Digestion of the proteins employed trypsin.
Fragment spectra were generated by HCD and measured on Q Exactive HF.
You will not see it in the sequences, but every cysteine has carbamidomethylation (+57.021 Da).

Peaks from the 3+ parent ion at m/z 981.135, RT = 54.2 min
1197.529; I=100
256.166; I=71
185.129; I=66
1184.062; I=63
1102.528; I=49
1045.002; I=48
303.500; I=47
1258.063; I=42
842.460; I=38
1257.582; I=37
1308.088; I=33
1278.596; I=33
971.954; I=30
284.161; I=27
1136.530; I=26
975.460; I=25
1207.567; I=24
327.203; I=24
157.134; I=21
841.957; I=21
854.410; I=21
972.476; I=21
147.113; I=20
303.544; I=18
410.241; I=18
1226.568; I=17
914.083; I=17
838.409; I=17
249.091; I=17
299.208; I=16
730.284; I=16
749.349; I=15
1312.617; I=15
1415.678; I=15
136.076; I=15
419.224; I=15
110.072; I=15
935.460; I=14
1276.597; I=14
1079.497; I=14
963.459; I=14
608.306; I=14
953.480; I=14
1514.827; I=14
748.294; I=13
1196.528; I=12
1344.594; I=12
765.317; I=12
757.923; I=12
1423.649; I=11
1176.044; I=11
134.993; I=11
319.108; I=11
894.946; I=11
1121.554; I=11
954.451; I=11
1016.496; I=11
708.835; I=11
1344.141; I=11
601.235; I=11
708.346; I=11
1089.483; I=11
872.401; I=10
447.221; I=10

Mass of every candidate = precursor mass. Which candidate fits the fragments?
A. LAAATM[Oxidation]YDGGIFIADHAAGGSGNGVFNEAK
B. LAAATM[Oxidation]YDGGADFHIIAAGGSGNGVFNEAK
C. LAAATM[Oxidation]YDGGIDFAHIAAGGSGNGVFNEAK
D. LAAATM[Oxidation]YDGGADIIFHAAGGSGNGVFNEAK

Candidate D: LAAATM[Oxidation]YDGGADIIFHAAGGSGNGVFNEAK. Count of matched b and y ions: 19 for A, 18 for B, 17 for C and 21 for D.

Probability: 0.99
Assigned peaks:
ion	m/z
b3	256.166
b2	185.129
y24++	1184.062
y23++	1102.528
y22++	1045.002
y25++	1257.582
y26++	1308.088
y14	1278.596
y12	1136.530
precursor-NH3+++	975.460
y13	1207.567
b4	327.203
a2	157.134
y1	147.113
b5-H2O	410.241
y17++	838.409
int(TM[Oxidation])	249.091
a4	299.208
y15	1415.678
imm Y	136.076
imm H	110.072
y9	935.460
y11	1079.497
y5	608.306
y18++	894.946
y21++	1016.496
y15++	708.346
b23++	1089.483